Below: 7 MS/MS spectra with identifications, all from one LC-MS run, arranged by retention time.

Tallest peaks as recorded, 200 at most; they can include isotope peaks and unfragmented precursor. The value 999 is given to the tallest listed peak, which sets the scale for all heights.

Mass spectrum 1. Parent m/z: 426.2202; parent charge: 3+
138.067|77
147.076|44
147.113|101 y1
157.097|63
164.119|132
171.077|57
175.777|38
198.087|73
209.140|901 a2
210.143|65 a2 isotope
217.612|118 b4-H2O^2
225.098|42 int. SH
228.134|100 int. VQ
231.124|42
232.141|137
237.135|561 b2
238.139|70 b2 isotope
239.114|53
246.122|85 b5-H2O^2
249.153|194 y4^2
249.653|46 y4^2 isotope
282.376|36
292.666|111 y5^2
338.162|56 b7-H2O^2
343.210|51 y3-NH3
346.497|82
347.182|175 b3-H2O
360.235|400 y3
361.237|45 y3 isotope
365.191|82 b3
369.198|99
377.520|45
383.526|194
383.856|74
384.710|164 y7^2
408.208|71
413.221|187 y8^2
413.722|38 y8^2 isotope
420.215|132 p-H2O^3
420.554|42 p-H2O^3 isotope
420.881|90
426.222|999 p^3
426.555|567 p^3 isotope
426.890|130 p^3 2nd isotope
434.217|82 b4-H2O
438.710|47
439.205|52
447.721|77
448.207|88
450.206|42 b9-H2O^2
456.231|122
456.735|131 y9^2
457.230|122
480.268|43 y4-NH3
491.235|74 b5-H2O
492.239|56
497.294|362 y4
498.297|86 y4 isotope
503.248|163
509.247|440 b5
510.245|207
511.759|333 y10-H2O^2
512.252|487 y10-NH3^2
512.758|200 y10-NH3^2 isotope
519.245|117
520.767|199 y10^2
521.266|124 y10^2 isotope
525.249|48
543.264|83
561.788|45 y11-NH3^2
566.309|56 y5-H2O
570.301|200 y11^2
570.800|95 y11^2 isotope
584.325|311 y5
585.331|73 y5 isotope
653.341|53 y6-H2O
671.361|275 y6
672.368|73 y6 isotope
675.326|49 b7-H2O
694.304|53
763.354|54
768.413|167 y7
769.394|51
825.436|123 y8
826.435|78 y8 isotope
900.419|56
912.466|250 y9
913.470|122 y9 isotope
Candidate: HVQSGPSSHGRK - 99%
Monoisotopic mass: 1275.6432 Da; Taxon: Ramazzottius varieornatus

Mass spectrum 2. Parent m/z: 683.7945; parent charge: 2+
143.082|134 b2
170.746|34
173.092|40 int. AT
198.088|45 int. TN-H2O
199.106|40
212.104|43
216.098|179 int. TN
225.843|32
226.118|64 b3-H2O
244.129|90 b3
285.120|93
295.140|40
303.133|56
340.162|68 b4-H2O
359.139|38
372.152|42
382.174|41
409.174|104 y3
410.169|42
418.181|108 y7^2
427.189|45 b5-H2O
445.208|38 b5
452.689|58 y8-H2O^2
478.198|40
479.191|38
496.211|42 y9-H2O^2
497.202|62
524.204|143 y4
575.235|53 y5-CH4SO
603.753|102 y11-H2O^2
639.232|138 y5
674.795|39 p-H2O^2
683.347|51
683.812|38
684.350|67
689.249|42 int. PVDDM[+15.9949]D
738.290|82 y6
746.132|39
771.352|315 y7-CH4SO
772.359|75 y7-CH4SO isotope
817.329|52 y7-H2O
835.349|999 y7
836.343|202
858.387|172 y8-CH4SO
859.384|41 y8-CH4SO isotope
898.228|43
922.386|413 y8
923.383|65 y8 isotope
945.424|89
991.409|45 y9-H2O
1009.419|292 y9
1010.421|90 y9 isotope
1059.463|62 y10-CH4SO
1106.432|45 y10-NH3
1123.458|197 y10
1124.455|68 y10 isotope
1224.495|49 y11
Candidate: AATNSSPVDDM[+15.9949]DK - 99%
Monoisotopic mass: 1365.5718 Da; Taxon: Ramazzottius varieornatus

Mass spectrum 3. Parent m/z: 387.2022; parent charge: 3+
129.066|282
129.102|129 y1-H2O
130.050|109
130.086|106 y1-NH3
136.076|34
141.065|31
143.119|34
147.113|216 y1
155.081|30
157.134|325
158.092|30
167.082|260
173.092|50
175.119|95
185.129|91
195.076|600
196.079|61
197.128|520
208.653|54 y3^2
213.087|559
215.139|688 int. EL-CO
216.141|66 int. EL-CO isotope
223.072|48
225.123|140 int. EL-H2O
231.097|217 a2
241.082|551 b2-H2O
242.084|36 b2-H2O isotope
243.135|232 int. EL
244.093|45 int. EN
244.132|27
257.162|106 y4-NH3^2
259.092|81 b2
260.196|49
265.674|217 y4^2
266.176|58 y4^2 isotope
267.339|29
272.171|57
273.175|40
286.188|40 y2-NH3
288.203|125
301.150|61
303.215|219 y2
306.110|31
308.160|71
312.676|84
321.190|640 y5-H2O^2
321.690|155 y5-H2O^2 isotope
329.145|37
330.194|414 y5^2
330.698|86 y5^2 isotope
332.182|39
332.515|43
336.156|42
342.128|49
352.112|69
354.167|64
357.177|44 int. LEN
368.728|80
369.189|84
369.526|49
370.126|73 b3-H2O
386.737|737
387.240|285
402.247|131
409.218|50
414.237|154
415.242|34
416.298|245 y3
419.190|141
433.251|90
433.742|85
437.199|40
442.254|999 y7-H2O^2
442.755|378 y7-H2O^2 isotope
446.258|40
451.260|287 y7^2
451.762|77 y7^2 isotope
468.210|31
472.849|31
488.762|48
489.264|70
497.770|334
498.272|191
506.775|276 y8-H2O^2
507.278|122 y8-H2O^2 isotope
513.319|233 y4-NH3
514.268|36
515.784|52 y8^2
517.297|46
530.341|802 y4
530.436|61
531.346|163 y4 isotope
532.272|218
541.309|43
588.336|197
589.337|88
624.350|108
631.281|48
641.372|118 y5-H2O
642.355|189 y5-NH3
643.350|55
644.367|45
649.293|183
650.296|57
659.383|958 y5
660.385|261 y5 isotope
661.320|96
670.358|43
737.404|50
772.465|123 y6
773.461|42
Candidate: EEELENLRK - 99%
Monoisotopic mass: 1158.5881 Da; Taxon: Ramazzottius varieornatus

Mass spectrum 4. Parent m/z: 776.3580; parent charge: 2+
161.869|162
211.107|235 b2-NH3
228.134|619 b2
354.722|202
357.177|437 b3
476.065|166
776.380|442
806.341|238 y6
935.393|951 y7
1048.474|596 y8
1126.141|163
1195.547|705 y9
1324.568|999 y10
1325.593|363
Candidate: VQEFIEQENEMR - 90%
Monoisotopic mass: 1550.7035 Da; Taxon: Ramazzottius varieornatus

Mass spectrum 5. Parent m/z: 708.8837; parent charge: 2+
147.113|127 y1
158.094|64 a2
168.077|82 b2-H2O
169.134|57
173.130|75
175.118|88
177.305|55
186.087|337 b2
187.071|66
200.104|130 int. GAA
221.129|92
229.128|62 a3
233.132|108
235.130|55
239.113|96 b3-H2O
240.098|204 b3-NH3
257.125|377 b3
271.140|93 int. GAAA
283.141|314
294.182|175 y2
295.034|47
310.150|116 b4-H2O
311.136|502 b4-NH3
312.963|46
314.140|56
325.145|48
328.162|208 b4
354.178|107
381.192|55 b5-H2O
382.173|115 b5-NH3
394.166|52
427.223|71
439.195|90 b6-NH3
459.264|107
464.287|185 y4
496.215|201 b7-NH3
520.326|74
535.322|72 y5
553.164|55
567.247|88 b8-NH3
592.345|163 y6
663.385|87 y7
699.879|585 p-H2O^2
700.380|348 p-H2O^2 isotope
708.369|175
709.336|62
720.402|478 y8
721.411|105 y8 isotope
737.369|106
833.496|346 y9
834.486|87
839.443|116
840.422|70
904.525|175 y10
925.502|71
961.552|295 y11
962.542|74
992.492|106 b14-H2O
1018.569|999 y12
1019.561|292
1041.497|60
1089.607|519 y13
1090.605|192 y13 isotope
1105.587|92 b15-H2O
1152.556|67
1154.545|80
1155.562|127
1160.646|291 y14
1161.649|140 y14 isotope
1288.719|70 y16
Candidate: QGAAAGGALGAGAGLFK - 99%
Monoisotopic mass: 1415.7521 Da; Taxon: Ramazzottius varieornatus

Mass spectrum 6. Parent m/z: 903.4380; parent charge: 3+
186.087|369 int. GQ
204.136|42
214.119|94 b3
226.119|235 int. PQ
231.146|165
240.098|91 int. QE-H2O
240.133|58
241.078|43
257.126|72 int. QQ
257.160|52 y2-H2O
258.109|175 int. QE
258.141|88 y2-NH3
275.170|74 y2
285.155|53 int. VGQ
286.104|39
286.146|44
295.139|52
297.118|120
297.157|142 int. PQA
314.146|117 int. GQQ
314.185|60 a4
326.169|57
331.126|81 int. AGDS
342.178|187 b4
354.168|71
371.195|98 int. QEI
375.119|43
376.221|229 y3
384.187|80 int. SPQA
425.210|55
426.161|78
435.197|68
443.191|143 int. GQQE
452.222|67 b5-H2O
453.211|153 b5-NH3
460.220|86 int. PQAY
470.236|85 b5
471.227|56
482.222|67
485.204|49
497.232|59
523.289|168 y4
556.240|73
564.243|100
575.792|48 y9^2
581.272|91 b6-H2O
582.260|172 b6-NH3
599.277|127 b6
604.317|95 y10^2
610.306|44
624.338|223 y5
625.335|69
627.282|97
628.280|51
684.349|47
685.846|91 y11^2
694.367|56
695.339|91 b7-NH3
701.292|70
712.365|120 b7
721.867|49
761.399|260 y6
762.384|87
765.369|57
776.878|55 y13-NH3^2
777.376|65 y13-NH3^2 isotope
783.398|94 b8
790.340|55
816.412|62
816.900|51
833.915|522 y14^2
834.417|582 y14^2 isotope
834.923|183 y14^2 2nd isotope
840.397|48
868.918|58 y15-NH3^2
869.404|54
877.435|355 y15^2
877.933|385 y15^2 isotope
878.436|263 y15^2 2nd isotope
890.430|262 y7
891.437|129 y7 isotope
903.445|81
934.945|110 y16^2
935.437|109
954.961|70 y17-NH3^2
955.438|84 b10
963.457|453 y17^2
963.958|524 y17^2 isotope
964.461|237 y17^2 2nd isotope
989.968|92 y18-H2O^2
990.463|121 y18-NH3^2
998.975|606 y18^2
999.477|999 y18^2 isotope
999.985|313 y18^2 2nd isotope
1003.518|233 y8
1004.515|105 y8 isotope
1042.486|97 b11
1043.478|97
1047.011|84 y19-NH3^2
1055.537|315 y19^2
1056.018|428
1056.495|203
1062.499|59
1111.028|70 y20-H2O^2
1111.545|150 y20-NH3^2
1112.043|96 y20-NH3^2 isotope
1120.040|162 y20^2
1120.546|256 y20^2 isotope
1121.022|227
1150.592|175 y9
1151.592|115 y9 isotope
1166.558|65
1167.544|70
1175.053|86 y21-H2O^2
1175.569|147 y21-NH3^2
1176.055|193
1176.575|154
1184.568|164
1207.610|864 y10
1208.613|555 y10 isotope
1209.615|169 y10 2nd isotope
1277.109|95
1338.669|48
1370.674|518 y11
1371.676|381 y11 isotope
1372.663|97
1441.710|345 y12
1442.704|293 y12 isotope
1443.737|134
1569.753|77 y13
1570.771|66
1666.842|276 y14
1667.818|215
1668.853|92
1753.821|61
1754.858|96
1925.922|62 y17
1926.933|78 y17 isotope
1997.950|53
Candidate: GVGQQEIAGDSPQAYGFLEHTFTQK - 99%
Monoisotopic mass: 2707.2878 Da; Taxon: Ramazzottius varieornatus

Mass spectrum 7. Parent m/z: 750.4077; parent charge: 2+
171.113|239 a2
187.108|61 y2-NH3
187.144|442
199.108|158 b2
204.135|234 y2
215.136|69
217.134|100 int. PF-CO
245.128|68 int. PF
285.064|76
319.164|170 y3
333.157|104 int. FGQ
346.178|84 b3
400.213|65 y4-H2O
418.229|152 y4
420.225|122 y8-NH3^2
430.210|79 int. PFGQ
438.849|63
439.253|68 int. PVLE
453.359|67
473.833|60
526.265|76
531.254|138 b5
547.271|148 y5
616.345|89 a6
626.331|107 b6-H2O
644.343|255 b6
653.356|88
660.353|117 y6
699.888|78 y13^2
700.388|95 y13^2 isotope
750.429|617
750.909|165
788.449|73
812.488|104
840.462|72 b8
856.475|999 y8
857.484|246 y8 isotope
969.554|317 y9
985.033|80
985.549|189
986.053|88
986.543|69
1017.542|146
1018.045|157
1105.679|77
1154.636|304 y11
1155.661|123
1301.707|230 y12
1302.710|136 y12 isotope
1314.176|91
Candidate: TPFGQLPVLEVDGK - 99%
Monoisotopic mass: 1498.8031 Da

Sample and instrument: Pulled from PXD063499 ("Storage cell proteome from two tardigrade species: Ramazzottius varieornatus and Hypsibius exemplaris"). The study's record names Ramazzottius varieornatus and Hypsibius exemplaris. Two tardigrade species with different desiccation tolerance were compared by proteomics of their isolated storage cells, aiming to identify protein differences that could explain the tolerance disparity. Storage cells were isolated from starved adult animals of each species. The sample: material: storage cells; treatment: starved 48 h. Protein digestion was performed with trypsin. Peptides were fragmented with HCD and the spectra were recorded on Orbitrap Exploris 480.